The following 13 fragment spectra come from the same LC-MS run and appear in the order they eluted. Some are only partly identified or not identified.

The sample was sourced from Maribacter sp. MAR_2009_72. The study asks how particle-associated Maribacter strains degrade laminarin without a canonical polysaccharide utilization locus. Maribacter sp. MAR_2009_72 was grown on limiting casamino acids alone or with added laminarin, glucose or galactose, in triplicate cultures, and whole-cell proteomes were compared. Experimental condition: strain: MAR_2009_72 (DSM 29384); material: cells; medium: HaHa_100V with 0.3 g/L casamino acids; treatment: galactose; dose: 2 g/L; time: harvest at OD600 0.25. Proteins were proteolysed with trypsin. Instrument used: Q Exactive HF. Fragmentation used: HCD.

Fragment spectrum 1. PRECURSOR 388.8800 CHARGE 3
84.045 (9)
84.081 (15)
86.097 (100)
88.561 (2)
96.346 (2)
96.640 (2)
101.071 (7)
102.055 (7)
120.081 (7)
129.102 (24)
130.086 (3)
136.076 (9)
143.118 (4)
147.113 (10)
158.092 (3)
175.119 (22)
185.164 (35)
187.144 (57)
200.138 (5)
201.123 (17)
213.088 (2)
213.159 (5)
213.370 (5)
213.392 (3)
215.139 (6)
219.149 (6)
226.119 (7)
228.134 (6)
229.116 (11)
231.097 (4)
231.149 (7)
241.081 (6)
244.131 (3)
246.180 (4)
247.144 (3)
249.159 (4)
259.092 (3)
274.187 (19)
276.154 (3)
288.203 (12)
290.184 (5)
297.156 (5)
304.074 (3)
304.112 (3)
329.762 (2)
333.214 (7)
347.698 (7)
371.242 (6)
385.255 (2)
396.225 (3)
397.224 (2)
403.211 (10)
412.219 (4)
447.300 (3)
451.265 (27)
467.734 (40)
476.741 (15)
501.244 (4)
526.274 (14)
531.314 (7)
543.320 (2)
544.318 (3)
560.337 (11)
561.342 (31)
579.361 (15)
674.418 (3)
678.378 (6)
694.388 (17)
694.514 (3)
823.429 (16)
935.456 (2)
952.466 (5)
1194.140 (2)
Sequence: LVEEDKYIR [very high, 99%]
Modifications: none
Ion assignments:
86.097	immonium L/I
467.734	y7-H2O(2+)
185.164	a2
451.265	y3
175.119	y1
694.388	y5
201.123	internal VE-CO
823.429	y6
84.081	immonium K-NH3
476.741	y7(2+)
579.361	y4
526.274	y8(2+)
288.203	y2
229.116	internal VE
403.211	y6-H2O(2+)
136.076	immonium Y
84.045	immonium E-H2O
347.698	y5(2+)
102.055	immonium E
241.081	internal EE-H2O
290.184	y4(2+)
213.159	b2
952.466	y7
412.219	y6(2+)
231.097	internal EE-CO
244.131	internal DK
158.092	y1-NH3
259.092	internal EE

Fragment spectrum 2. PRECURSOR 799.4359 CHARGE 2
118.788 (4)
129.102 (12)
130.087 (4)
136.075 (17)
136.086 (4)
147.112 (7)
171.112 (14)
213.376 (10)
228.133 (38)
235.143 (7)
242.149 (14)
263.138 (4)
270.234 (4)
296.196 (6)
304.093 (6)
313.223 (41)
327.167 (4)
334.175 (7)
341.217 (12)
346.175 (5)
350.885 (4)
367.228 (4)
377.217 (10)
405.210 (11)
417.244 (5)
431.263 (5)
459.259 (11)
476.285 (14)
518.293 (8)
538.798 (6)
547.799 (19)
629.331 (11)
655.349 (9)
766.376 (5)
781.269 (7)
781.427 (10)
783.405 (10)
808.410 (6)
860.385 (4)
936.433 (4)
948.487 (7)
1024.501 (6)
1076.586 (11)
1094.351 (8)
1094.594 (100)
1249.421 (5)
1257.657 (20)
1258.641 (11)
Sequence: VAGLYPTLQHTGNVK [very high, 99%]
Modifications: none
Ion assignments:
1094.594	y10
313.223	a4
228.133	b3
1257.657	y11
547.799	y10(2+)
136.075	immonium Y
171.112	b2
242.149	internal LQ
341.217	b4
129.102	y1-H2O
629.331	y11(2+)
1076.586	y10-H2O
405.210	internal AGLY
783.405	y7
655.349	y6
518.293	y5
334.175	internal GLY
147.112	y1
538.798	y10-H2O(2+)
766.376	y7-NH3
417.244	y4
130.087	y1-NH3

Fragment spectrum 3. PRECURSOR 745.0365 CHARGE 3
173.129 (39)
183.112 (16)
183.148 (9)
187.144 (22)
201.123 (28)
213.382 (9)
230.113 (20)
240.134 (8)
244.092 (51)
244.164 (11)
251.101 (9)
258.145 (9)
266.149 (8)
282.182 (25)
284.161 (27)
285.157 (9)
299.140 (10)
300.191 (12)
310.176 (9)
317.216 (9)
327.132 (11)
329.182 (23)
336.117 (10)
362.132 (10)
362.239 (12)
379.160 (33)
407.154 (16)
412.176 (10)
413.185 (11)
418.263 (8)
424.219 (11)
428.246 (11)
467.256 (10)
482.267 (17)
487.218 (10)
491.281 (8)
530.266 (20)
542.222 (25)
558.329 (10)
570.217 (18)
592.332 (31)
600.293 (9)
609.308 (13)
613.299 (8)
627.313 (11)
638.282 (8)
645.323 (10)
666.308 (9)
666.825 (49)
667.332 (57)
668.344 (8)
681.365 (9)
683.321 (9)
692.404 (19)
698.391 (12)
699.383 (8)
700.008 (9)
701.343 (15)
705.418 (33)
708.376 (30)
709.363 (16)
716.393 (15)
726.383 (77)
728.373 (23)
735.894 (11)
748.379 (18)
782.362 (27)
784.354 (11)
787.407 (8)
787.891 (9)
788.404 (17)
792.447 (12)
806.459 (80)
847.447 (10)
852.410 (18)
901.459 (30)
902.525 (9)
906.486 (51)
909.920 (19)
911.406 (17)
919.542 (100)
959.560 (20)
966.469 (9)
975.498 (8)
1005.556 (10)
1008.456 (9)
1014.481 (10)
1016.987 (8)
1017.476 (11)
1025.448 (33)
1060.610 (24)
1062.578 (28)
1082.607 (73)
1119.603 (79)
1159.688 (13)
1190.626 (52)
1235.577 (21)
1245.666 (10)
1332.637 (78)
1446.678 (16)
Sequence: VTTLDEKNPPLNEDGSVNYK [very high, 99%]
Modifications: none
Ion assignments:
1332.637	y12
726.383	b13(2+)
667.332	y6
1190.626	b11-H2O
666.825	y12(2+)
173.129	a2
1025.448	y9
901.459	b8
201.123	b2
284.161	b3-H2O
782.362	y7
1235.577	y11
909.920	y16(2+)
852.410	y15(2+)
911.406	y8
1446.678	y13
183.112	b2-H2O
424.219	y3
666.308	internal PPLNED
310.176	y2
787.891	y14(2+)
966.469	y17(2+)
787.407	b7
1016.987	y18(2+)
Probable second peptide in the scan: AGDYYLTITESKK [z=2] - b3 244.092, y3 362.239, b4 407.154, y4 491.281, b5 570.217, y7 806.459, y8 919.542, y9 1082.607, y10 1245.666

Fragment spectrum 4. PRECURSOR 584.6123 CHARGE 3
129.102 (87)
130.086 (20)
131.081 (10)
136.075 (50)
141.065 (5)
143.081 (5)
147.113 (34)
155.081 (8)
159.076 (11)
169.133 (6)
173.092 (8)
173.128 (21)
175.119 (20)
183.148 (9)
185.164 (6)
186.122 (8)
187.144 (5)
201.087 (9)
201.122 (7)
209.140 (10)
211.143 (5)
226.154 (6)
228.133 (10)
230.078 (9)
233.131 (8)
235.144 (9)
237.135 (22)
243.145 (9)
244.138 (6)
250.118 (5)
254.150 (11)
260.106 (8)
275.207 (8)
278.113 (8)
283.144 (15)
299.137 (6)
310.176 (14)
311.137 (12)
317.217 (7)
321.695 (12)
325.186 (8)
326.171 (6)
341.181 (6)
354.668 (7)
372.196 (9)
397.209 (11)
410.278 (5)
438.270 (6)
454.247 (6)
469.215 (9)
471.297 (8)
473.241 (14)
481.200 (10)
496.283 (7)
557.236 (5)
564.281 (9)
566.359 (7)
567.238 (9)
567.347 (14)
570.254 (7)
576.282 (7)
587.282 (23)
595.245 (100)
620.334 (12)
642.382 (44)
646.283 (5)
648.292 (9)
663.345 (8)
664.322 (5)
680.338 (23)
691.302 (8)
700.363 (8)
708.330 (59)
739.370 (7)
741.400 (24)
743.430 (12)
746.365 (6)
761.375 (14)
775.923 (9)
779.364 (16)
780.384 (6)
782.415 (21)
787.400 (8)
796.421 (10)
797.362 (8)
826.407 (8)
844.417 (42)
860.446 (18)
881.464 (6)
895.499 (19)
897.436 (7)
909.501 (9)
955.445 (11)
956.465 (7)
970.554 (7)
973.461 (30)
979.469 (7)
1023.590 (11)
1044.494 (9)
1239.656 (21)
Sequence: HVEDNLAEGSINYYK [very high, 99%]
Modifications: none
Ion assignments:
595.245	b5
129.102	y1-H2O
708.330	b6
136.075	immonium Y
844.417	y7
147.113	y1
973.461	y8
587.282	y4
680.338	a6
237.135	b2
130.086	y1-NH3
779.364	b7
310.176	y2
473.241	y3
955.445	y8-H2O
481.200	b4
209.140	a2
1044.494	y9
787.400	y6
691.302	b6-NH3
826.407	y7-H2O
700.363	y5
570.254	y4-NH3
354.668	b6(2+)
Probable second peptide in the scan: GTIGGKPGDNLTPIDAVK [z=3] - b2 159.076, y3 317.217, y6 642.382, y7 743.430, b10 897.436, y9 970.554, y12 1239.656

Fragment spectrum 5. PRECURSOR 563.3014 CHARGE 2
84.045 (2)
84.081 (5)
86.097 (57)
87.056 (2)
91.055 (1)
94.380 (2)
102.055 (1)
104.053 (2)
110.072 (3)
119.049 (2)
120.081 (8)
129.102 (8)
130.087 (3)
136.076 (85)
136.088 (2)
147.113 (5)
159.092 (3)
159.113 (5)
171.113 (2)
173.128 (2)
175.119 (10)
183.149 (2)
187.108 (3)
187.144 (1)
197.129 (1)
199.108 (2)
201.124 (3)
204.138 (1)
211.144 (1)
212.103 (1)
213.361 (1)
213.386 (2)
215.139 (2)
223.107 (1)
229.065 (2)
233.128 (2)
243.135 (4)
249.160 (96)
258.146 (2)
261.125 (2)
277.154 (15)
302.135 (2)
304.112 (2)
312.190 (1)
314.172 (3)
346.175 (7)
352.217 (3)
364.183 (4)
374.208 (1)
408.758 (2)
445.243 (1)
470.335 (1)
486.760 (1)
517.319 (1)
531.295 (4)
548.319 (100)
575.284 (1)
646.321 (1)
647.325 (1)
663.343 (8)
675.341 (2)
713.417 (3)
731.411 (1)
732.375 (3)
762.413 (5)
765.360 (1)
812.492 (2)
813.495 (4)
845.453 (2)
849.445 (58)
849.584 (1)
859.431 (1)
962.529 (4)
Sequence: YISVDPYLR [high, 95%] or YLSVDPYLR [very low, 5%]
The sequence fits with Ile and with Leu.
Modifications: none
Ion assignments under the best match:
548.319	y4
249.160	a2
136.076	immonium Y
849.445	y7
86.097	immonium L/I
277.154	b2
175.119	y1
663.343	y5
346.175	b3-H2O
159.113	internal SV-CO
762.413	y6
364.183	b3
531.295	y4-NH3
962.529	y8
201.124	internal IS
187.108	internal SV
302.135	internal SVD
173.128	internal IS-CO
261.125	internal PY
233.128	internal PY-CO
675.341	b6
445.243	b4-H2O
374.208	internal PYL
646.321	y5-NH3

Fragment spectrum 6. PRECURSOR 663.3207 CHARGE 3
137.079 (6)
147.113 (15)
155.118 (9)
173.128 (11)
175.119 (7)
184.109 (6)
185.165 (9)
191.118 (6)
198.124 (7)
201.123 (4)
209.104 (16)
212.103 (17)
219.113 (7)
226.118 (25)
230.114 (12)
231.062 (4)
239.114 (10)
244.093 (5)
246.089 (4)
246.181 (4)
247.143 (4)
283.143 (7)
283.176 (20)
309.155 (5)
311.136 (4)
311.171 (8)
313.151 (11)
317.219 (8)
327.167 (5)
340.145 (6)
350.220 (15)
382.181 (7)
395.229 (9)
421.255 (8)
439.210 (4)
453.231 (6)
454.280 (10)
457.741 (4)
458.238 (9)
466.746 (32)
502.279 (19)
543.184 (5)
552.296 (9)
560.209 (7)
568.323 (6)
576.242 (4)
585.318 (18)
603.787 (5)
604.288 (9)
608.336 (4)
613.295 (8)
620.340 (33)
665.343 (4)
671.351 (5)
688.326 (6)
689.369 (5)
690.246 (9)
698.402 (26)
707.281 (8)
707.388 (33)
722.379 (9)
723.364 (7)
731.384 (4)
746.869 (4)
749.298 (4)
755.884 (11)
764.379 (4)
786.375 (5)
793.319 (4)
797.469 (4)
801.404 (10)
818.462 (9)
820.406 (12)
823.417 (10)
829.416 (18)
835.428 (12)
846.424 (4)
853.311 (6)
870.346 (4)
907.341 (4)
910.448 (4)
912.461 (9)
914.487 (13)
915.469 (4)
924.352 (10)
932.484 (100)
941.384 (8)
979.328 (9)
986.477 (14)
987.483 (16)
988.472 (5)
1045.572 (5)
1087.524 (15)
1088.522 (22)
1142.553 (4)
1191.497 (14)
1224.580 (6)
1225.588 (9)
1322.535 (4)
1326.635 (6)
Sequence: VIHAFYDDDDVLMHAVK [high, 90%]
Modifications: none
Ion assignments:
698.402	y6
585.318	y5
147.113	y1
350.220	b3
1191.497	b10
454.280	y4
185.165	a2
421.255	b4
317.219	y3
568.323	b5
731.384	b6
1142.553	y10
846.424	b7
797.469	y7
246.181	y2
Probable second peptide in the scan: AGTVFALTHTYTGYPMVR [z=3] - y1 175.119, b3 230.114, y4 502.279, y5 665.343, y7 823.417, y8 986.477, y9 1087.524, y10 1224.580

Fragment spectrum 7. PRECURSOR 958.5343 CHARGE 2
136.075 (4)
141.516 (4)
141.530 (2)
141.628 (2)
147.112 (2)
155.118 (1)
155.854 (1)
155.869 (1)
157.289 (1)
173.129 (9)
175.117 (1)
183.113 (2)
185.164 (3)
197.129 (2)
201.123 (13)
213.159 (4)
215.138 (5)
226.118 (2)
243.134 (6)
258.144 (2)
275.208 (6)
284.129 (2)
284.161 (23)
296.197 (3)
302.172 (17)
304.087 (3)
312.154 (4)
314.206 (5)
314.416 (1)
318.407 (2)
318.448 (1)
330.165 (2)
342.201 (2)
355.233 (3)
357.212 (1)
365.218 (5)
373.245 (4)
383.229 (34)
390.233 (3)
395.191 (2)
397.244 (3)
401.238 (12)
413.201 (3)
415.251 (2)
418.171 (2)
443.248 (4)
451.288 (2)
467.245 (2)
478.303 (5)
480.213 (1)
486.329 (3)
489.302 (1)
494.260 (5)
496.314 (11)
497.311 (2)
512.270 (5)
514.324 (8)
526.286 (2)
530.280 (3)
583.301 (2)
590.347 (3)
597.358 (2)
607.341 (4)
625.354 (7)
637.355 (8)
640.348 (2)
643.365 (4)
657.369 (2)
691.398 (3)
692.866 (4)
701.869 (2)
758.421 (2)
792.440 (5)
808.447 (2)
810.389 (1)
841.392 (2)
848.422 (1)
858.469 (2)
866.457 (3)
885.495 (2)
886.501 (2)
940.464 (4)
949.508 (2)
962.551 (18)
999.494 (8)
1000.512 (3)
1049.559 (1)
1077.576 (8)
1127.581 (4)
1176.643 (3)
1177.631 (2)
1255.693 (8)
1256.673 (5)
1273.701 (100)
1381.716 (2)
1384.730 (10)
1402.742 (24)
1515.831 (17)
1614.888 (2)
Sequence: SLTVLEPVDGLTTTVDKK [very high, 99%]
Modifications: none
Ion assignments:
1273.701	y12
383.229	b4-H2O
1402.742	y13
284.161	b3-H2O
962.551	y9
1515.831	y14
302.172	b3
201.123	b2
401.238	b4
496.314	b5-H2O
1384.730	y13-H2O
173.129	a2
1255.693	y12-H2O
637.355	y12(2+)
514.324	b5
1077.576	y10
625.354	b6-H2O
243.134	internal LE
275.208	y2
792.440	y7
314.206	internal LTV
215.138	internal LT
1256.673	y12-NH3
643.365	b6
312.154	internal PVD
373.245	a4
692.866	y13-H2O(2+)
213.159	internal VL
443.248	internal TVLE
1176.643	y11
390.233	y3
590.347	y5
486.329	a5
691.398	y6
296.197	internal LTV-H2O
530.280	y10-H2O(2+)
185.164	internal VL-CO
701.869	y13(2+)
147.112	y1
342.201	internal VLE
1614.888	y15
858.469	y16(2+)
197.129	internal PV
183.113	b2-H2O
758.421	y14(2+)
489.302	y4

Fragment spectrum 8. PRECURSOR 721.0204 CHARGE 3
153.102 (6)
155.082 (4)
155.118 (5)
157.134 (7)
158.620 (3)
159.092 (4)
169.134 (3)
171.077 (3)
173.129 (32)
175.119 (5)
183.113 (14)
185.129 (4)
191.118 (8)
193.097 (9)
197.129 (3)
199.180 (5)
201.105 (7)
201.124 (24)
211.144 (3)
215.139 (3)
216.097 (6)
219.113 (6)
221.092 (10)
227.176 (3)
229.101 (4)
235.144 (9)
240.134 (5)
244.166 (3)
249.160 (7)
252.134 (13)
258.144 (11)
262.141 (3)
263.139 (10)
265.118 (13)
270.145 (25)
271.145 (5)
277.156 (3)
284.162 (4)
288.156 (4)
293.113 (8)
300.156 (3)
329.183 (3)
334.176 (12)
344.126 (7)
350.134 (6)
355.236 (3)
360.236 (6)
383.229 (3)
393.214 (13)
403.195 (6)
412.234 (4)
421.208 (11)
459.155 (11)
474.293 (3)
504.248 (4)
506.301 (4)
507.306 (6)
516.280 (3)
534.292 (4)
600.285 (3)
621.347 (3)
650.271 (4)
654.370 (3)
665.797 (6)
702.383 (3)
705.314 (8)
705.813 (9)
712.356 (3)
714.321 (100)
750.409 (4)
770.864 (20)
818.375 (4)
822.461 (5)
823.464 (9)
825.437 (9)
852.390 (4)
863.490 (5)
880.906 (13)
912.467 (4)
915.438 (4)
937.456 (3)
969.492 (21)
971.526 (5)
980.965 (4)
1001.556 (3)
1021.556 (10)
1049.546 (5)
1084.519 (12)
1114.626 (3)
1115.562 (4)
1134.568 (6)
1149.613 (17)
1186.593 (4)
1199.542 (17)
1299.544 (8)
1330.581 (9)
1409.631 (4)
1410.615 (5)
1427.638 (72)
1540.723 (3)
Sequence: VTSLGYIPMDDGSGNFFGRK [very high, 99%]
Modifications: none
Ion assignments:
714.321	y13(2+)
1427.638	y13
173.129	a2
270.145	b3-H2O
201.124	b2
969.492	y9
770.864	y14(2+)
1199.542	y11
183.113	b2-H2O
880.906	y16(2+)
1084.519	y10
334.176	internal LGY
421.208	internal SLGY
459.155	internal PMDD
258.144	internal SLG
221.092	internal GY
705.813	y13-NH3(2+)
825.437	y7
1330.581	y12
193.097	internal GY-CO
705.314	y13-H2O(2+)
344.126	internal PMD
249.160	internal YI-CO
201.105	internal PM-CO
507.306	y4
360.236	y3
665.797	y12(2+)
240.134	internal SLG-H2O
1410.615	y13-NH3
1409.631	y13-H2O
288.156	b3
912.467	y8
229.101	internal PM
852.390	y15(2+)
980.965	y18(2+)
1540.723	y14
383.229	b4-H2O
937.456	y17(2+)
654.370	y5
211.144	internal IP
277.156	internal YI
Probable second peptide in the scan: YEGAGTIEFLVDK [z=2] - y2 262.141, b2 293.113, b3 350.134, y4 474.293, y6 750.409, y7 863.490, y9 1021.556, y11 1149.613

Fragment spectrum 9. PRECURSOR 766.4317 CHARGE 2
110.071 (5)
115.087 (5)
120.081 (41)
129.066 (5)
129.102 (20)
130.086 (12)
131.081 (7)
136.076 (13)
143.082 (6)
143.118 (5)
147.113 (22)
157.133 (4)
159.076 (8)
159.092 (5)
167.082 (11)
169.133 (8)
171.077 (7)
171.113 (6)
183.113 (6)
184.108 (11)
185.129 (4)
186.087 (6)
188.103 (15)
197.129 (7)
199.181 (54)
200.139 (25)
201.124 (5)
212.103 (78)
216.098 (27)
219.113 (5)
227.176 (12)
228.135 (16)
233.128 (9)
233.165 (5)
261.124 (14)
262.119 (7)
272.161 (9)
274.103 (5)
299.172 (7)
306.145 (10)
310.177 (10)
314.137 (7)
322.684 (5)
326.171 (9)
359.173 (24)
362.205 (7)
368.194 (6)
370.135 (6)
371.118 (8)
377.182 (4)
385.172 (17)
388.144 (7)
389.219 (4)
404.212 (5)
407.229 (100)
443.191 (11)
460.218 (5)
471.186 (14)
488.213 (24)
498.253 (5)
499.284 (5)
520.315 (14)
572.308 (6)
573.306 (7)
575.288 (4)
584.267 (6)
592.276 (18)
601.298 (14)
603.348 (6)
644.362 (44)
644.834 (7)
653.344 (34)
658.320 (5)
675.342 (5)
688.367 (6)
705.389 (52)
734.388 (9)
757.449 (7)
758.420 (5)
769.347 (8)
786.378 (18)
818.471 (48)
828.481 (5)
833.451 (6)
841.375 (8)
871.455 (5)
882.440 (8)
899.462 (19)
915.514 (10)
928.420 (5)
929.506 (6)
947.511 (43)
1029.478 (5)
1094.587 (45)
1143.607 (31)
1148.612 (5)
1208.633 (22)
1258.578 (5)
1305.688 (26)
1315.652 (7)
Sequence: LIPNFELGQIPYK [very high, 99%]
Modifications: none
Ion assignments:
407.229	y3
212.103	internal PN
199.181	a2
705.389	y6
818.471	y7
1094.587	y9
947.511	y8
120.081	immonium F
653.344	y11(2+)
1305.688	y11
488.213	internal PNFE
359.173	internal PNF
147.113	y1
1208.633	y10
129.102	y1-H2O
520.315	y4
261.124	internal PY
601.298	internal PNFEL
136.076	immonium Y
227.176	b2
130.086	y1-NH3
184.108	internal PN-CO
310.177	y2
233.128	internal PY-CO
299.172	internal LGQ
644.834	y11-NH3(2+)
262.119	internal NF
929.506	y8-H2O
186.087	internal GQ
171.113	internal LG
688.367	y6-NH3
143.118	internal LG-CO
658.320	internal PNFELG
389.219	y3-H2O

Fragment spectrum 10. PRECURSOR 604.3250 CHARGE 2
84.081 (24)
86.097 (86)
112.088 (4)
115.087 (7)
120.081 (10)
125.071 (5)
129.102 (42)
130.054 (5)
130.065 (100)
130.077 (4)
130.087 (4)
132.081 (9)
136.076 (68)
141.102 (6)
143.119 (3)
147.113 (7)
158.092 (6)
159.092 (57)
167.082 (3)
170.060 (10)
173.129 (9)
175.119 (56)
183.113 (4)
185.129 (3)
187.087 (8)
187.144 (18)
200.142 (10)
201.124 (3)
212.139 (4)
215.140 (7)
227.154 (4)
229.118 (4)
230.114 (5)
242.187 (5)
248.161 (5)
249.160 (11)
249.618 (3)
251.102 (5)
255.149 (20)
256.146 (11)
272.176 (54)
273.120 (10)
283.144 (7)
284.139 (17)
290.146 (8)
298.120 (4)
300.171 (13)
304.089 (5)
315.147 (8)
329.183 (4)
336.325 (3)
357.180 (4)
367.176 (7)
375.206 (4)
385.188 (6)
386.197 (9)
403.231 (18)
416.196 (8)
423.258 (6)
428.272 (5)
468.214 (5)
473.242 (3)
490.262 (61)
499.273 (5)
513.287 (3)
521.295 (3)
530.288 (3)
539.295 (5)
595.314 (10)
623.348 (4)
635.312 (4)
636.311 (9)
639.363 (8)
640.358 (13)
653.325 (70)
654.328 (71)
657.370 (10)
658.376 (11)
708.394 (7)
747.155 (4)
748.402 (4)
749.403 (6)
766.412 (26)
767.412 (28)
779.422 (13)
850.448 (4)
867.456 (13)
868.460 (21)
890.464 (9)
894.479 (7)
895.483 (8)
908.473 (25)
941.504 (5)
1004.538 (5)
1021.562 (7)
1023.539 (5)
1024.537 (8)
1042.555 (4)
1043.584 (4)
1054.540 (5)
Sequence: WIEALGDYIK [high, 90%]
Modifications: none
Ion assignments:
86.097	immonium L/I
136.076	immonium Y
159.092	immonium W
272.176	a2
129.102	y1-H2O
908.473	y8
84.081	immonium K-NH3
779.422	y7
300.171	b2
595.314	y5
890.464	y8-H2O
147.113	y1
708.394	y6
1021.562	y9
423.258	y3
1004.538	y9-NH3
130.087	y1-NH3
357.180	internal ALGD
Probable second peptide in the scan: KLWQTPWTLYSLDR [z=3] - y1 175.119, b2 242.187, y2 290.146, y3 403.231, y4 490.262, y5 653.325, b5 657.370, y6 766.412, y7 867.456

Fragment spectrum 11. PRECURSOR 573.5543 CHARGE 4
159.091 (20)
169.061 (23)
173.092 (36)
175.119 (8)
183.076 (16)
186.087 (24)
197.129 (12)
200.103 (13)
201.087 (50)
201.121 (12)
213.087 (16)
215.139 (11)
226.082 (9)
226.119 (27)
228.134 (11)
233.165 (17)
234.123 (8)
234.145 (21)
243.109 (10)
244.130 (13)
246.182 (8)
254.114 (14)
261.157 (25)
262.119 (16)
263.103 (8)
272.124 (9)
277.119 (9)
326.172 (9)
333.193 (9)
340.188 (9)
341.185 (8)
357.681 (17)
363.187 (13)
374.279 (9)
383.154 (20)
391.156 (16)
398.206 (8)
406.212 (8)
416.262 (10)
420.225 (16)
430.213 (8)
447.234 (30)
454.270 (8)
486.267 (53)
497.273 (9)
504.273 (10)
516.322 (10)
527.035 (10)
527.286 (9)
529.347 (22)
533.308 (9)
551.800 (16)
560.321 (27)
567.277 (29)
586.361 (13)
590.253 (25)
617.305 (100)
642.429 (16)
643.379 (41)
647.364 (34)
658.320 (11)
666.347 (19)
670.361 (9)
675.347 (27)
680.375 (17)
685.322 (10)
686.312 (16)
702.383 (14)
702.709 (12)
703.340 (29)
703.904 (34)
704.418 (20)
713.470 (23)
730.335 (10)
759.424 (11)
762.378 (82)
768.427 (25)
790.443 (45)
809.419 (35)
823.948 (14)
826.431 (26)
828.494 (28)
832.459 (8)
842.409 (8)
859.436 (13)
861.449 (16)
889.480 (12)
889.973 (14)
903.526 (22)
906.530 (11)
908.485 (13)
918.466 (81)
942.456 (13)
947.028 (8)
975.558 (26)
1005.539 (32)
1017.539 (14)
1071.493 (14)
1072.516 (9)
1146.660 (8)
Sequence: EAAELNQELFDKLFGPDKVK [very high, 99%]
Modifications: none
Ion assignments:
201.087	b2
790.443	y7
643.379	y6
173.092	a2
703.904	y12(2+)
647.364	y11(2+)
768.427	y13(2+)
903.526	y8
383.154	b4-H2O
183.076	b2-H2O
254.114	b3-H2O
823.948	y14-NH3(2+)
586.361	y5
244.130	a3
889.480	y15(2+)
759.424	y13-H2O(2+)
516.322	y9(2+)
374.279	y3
272.124	b3
398.206	internal GPDK
832.459	y14(2+)
341.185	internal PDK
1146.660	y10
246.182	y2
Probable second peptide in the scan: ATFDALLQLR [z=2] - y1 175.119, y3 416.262, y4 529.347, y5 642.429, y6 713.470, y7 828.494, y8 975.558

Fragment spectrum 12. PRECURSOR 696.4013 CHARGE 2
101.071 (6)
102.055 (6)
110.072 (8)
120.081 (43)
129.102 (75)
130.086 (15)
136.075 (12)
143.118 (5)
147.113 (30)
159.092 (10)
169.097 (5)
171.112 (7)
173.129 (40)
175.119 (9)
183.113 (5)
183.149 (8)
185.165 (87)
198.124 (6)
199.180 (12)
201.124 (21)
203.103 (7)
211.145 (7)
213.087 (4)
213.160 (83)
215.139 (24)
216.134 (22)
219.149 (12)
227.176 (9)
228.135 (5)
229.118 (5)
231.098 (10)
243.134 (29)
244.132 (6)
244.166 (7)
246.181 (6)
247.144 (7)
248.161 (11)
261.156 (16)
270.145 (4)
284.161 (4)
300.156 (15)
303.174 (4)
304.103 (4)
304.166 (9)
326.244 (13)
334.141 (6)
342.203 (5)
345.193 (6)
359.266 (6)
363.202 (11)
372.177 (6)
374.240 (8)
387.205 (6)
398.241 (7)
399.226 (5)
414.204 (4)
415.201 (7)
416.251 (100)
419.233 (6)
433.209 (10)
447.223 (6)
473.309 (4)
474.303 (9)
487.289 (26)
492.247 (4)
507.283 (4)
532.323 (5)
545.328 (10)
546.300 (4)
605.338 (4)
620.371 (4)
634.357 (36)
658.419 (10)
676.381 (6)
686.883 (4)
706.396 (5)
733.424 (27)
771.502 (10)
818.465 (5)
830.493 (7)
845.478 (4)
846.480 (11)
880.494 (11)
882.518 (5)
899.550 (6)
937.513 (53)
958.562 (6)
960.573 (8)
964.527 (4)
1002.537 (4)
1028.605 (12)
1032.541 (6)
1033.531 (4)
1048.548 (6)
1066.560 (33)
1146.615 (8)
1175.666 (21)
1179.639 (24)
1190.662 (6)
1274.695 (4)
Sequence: LVIEGFVFAPATK [moderate, 65%] or LVLEGFVFAPATK [very low, 30%]
The sequence fits with Ile and with Leu.
Ion assignments under the best match:
416.251	y4
185.165	a2
213.160	b2
129.102	y1-H2O
937.513	y9
120.081	immonium F
634.357	y6
1066.560	y10
147.113	y1
243.134	internal IE
733.424	y7
487.289	y5
1179.639	y11
215.139	internal IE-CO
300.156	internal IEG
130.086	y1-NH3
326.244	b3
219.149	internal FV-CO
880.494	y8
248.161	y2
433.209	internal EGFV
304.166	internal GFV
398.241	y4-H2O
247.144	internal FV
1048.548	y10-H2O
102.055	immonium E
447.223	internal IEGF
387.205	internal FAPA
334.141	internal EGF
342.203	internal VIE
169.097	internal AP
399.226	y4-NH3
270.145	internal PAT

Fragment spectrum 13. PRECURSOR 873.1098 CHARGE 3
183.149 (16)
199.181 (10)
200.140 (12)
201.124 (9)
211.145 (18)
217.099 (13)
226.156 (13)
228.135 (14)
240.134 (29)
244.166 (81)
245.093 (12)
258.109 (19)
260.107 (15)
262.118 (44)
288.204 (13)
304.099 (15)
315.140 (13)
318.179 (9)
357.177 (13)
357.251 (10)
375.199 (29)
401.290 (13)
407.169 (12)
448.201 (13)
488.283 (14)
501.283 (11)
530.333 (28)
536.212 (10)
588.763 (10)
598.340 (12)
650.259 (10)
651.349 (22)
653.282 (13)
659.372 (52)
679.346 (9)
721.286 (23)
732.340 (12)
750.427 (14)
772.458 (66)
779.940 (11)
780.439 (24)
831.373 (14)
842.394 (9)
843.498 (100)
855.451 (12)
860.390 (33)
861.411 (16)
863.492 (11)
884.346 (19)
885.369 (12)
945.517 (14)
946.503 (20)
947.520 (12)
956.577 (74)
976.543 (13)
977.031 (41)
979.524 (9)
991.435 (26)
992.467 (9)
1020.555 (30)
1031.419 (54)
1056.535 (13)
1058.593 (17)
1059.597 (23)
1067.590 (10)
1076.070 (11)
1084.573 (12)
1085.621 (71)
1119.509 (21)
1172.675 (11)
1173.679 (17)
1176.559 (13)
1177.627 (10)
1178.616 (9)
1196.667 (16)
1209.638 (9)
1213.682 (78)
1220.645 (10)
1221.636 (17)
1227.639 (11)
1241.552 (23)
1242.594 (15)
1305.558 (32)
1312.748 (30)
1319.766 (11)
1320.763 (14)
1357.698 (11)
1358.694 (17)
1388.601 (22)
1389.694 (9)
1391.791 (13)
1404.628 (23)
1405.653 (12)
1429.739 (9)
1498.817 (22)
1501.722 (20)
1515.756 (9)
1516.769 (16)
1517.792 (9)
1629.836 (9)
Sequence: KAEQGSMQMQGEVQELALEELLR [high, 90%]
Modifications: none
Ion assignments:
843.498	y7
1213.682	y10
956.577	y8
1085.621	y9
772.458	y6
659.372	y5
860.390	b8
1305.558	b12
1312.748	y11
530.333	y4
991.435	b9
1404.628	b13
1498.817	y13
1196.667	y10-NH3
831.373	b15(2+)
653.282	b12(2+)
401.290	y3
288.204	y2
357.177	internal EVQ
732.340	b7
598.340	y10-H2O(2+)
200.140	b2
588.763	b11(2+)